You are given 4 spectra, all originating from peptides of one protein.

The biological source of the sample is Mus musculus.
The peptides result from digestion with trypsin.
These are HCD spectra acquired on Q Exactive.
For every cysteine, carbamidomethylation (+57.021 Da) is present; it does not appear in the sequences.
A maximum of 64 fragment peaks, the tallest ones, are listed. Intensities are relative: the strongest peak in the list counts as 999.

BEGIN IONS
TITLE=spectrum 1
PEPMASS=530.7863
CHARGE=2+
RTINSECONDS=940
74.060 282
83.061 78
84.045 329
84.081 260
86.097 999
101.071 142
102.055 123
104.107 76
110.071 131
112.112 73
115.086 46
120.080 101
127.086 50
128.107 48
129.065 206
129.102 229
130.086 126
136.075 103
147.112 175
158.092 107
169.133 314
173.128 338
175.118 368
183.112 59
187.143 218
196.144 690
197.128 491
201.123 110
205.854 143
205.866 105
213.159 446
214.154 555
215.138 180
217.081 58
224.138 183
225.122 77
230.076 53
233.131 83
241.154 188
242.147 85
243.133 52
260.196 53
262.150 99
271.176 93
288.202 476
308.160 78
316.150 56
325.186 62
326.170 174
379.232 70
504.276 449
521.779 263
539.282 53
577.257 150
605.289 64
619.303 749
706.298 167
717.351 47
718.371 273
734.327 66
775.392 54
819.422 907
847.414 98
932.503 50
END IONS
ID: QITVDSELR
How sure: high
Explained peaks: 74.060 immonium T, 84.045 immonium E-18, 86.097 immonium L/I, 101.071 a(1), 102.055 immonium E, 158.092 y(1)-17, 173.128 internal TV-28, 175.118 y(1), 183.112 internal TV-18, 187.143 internal IT-28, 197.128 internal IT-18, 201.123 internal TV, 214.154 a(2), 215.138 internal IT, 217.081 internal SE, 224.138 b(2)-18, 225.122 b(2)-17, 242.147 b(2), 243.133 internal EL, 271.176 y(2)-17, 288.202 y(2), 316.150 internal TVD, 325.186 b(3)-18, 326.170 b(3)-17, 504.276 y(4), 521.779 precursor-18^2, 539.282 b(5)-18, 619.303 y(5), 718.371 y(6), 819.422 y(7), 932.503 y(8)

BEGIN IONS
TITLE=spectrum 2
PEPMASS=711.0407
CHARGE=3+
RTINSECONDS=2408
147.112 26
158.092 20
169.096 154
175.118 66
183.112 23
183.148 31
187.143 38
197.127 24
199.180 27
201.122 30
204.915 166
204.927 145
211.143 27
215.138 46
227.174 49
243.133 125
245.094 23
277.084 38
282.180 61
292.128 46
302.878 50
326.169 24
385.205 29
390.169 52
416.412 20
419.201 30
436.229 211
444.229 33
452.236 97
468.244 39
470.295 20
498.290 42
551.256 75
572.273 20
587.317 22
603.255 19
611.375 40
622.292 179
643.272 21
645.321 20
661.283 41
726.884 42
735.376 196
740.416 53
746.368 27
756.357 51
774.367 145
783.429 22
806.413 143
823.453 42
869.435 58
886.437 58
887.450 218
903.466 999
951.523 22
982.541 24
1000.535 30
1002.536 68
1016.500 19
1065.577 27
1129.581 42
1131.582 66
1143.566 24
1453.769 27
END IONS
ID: LEM(ox)PSSLLLEVPALADFNR
How sure: high
Explained peaks: 158.092 y(1)-17, 169.096 internal PA, 175.118 y(1), 183.112 internal SL-18, 197.127 internal VP, 199.180 internal LL-28, 201.122 internal SL, 215.138 a(2), 227.174 internal LL, 243.133 b(2), 245.094 internal M(ox)P, 277.084 internal EM(ox), 282.180 internal PAL, 326.169 b(3)-64, 385.205 internal PSSL, 390.169 b(3), 419.201 y(3)-17, 436.229 y(3), 452.236 y(8)^2, 468.244 internal PALAD, 498.290 internal PSSLL, 551.256 y(4), 611.375 internal PSSLLL, 622.292 y(5), 643.272 b(6)-18, 661.283 b(6), 735.376 y(6), 746.368 a(7), 756.357 b(7)-18, 774.367 b(7), 806.413 y(7), 823.453 b(8)-64, 869.435 b(8)-18, 886.437 y(8)-17, 887.450 b(8), 903.466 y(8), 1000.535 b(9), 1002.536 y(9), 1065.577 b(10)-64, 1129.581 b(10), 1131.582 y(10)

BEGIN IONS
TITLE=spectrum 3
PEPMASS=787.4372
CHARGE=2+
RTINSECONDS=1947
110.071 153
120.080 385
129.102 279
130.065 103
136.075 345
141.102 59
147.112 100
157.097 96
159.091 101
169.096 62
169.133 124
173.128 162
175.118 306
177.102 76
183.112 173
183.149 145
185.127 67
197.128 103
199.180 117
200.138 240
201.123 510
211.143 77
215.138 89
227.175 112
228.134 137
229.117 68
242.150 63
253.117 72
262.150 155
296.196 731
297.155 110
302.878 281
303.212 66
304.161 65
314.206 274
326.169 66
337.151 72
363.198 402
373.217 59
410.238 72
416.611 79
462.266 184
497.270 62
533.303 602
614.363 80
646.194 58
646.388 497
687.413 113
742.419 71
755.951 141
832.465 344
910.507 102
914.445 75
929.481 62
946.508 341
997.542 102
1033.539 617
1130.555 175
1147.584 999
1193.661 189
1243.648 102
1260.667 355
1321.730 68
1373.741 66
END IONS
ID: LSLLNSNWIAVTSR
How sure: high
Explained peaks: 159.091 immonium W, 173.128 a(2), 175.118 y(1), 183.112 b(2)-18, 185.127 internal IA, 199.180 internal LL-28, 200.138 internal LN-28, 201.123 b(2), 227.175 internal LL, 228.134 internal LN, 262.150 y(2), 296.196 b(3)-18, 314.206 b(3), 363.198 y(3), 462.266 y(4), 533.303 y(5), 646.388 y(6), 832.465 y(7), 929.481 y(8)-17, 946.508 y(8), 1033.539 y(9), 1130.555 y(10)-17, 1147.584 y(10), 1193.661 b(11)-18, 1243.648 y(11)-17, 1260.667 y(11), 1373.741 y(12)

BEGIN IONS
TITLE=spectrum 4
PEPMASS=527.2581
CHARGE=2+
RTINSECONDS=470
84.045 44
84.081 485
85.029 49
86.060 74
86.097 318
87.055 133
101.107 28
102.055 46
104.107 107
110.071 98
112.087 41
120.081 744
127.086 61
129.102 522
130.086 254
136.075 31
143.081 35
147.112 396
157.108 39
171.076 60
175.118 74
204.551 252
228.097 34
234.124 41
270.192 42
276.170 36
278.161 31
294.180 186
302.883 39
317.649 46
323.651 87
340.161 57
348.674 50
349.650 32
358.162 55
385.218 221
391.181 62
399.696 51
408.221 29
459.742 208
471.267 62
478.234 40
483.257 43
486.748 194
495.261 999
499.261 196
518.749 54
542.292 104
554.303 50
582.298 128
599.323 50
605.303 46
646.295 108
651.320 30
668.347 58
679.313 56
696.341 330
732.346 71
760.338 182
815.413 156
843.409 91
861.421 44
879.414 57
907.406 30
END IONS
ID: RLDNM(ox)NFK
How sure: high
Explained peaks: 84.081 immonium K-17, 86.097 immonium L/I, 87.055 immonium N, 101.107 immonium K, 112.087 immonium R-17, 120.081 immonium F, 129.102 y(1)-18, 130.086 y(1)-17, 147.112 y(1), 270.192 b(2), 276.170 y(2)-18, 294.180 y(2), 323.651 b(5)^2, 385.218 b(3), 408.221 y(3), 471.267 a(4), 495.261 precursor-64^2, 499.261 b(4), 518.749 precursor-17^2, 582.298 b(5)-64, 605.303 y(5)-64, 646.295 b(5), 696.341 b(6)-64, 732.346 a(6), 760.338 b(6), 843.409 b(7)-64, 879.414 a(7), 907.406 b(7)

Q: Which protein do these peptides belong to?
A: Dystrophin (Dmd, P11531).